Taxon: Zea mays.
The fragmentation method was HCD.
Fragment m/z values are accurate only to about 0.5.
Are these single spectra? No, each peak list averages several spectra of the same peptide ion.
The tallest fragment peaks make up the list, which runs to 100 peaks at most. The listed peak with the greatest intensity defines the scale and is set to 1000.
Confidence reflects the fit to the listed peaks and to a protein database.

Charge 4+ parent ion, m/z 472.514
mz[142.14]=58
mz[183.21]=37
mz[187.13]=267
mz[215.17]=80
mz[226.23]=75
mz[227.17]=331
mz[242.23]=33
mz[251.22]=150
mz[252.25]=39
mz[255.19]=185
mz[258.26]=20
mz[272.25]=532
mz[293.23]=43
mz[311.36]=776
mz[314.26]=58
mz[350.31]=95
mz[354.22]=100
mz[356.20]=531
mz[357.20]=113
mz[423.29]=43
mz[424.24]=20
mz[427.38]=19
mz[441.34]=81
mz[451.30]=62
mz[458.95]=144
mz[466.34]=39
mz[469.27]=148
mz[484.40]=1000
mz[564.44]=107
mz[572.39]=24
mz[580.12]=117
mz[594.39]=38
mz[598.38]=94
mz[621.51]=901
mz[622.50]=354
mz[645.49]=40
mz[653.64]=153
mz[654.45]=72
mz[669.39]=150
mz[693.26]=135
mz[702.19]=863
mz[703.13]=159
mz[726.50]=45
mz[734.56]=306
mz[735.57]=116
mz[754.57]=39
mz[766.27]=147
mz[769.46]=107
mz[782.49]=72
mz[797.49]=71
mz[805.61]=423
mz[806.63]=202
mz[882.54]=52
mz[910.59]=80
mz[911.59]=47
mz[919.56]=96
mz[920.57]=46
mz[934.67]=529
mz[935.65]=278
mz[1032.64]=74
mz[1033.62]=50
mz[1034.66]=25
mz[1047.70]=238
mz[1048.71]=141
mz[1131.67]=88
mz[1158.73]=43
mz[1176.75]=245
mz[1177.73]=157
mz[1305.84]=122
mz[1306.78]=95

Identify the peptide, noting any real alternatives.
ADGIKPEEIEALHLVPR
Confidence: confident, 99%
Runners-up: nothing close

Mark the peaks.
484.40 = y4, 621.51 = y5, 702.19 = y12(2+), 311.36 = y5(2+), 272.25 = y2, 356.20 = b7(2+), 934.67 = y8, 805.61 = y7, 622.50 = y5 isotope, 734.56 = y6, 935.65 = y8 isotope, 187.13 = b2, 1176.75 = y10, 1047.70 = y9, 806.63 = y7 isotope, 255.19 = y2-NH3, 1177.73 = y10 isotope, 653.64 = y11(2+), 766.27 = y13(2+), 458.95 = y8-H2O(2+), 1048.71 = y9 isotope, 1305.84 = y11, 580.12 = y10-H2O(2+), 735.57 = y6 isotope, 564.44 = b6-H2O, 354.22 = y3-NH3, 350.31 = y9(3+), 1306.78 = y11 isotope, 226.23 = b3-H2O, 1158.73 = y10-H2O, 466.34 = y4-H2O

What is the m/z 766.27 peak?
The annotation at m/z 766.27 is y13(2+), which stands for the last 13 residues (KPEEIEALHLVPR), charge 2+.

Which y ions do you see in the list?
y2, y4, y5, y6, y7, y8, y9, y10, y11, y12 and y13.

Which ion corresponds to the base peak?
mz=484.40; ion=y4; description=the last 4 residues (LVPR), charge 1+